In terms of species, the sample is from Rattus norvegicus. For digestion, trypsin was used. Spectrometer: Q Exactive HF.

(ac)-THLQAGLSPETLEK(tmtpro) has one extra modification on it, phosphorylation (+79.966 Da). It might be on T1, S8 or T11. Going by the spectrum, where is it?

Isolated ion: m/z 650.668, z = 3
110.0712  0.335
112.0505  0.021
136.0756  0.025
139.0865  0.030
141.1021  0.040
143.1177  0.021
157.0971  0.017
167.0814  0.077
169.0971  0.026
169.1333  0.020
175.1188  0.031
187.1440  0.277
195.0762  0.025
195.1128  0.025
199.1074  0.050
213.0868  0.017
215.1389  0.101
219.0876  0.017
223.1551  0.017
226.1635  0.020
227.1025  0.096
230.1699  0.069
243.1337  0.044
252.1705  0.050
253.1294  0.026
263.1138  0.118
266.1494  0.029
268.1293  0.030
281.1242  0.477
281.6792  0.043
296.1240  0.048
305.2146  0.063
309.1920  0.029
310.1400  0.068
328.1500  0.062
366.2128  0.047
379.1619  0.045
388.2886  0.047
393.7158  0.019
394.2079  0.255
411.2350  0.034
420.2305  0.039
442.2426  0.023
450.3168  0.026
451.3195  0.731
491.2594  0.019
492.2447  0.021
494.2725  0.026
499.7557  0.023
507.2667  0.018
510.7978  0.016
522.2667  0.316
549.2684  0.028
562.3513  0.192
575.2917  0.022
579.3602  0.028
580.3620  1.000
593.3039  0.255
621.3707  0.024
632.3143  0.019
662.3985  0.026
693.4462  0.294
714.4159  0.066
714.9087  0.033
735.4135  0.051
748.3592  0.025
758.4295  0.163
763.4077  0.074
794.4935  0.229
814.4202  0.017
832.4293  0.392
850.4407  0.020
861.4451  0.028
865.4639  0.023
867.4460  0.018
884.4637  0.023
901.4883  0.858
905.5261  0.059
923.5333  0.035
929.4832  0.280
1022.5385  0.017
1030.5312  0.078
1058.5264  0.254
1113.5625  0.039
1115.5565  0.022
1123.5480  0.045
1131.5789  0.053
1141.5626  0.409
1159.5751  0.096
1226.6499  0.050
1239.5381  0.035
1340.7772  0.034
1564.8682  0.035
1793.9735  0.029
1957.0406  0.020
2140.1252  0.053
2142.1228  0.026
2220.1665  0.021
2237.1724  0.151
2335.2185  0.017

The modified site is S8, giving (ac)-THLQAGLS(ph)PETLEK(tmtpro). The signal assigned to y6^2 at 510.7978, y4 at 794.4935 and y5 at 923.5333 is compatible with S8 and not with T11. Agreement with b2 at 281.1242, b3 at 394.2079 and b4 at 522.2667 is found for S8 but not for T1.

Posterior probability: 0.99
Fragment matches: 110.0712 (immonium H), 187.1440 (int(TL-CO)), 199.1074 (int(PE-CO)), 215.1389 (int(TL)), 226.1635 (y1^2), 227.1025 (int(PE)), 243.1337 (int(LE)), 253.1294 (a2), 263.1138 (b2-H2O), 281.1242 (b2), 281.6792 (y2-H2O^2), 305.2146 (intact tag), 310.1400 (int(PET-H2O)), 328.1500 (int(PET)), 366.2128 (a3), 394.2079 (b3), 451.3195 (y1), 494.2725 (a4), 510.7978 (y6^2), 522.2667 (b4), 562.3513 (y2-H2O), 575.2917 (b5-H2O), 580.3620 (y2), 593.3039 (b5), 632.3143 (b6-H2O), 693.4462 (y3), 735.4135 (a7), 763.4077 (b7), 794.4935 (y4), 832.4293 (b8-H3PO4), 905.5261 (y5-H2O), 923.5333 (y5), 929.4832 (b9-H3PO4), 1058.5264 (b10-H3PO4), 1159.5751 (b11-H3PO4), 1239.5381 (b11-H2O)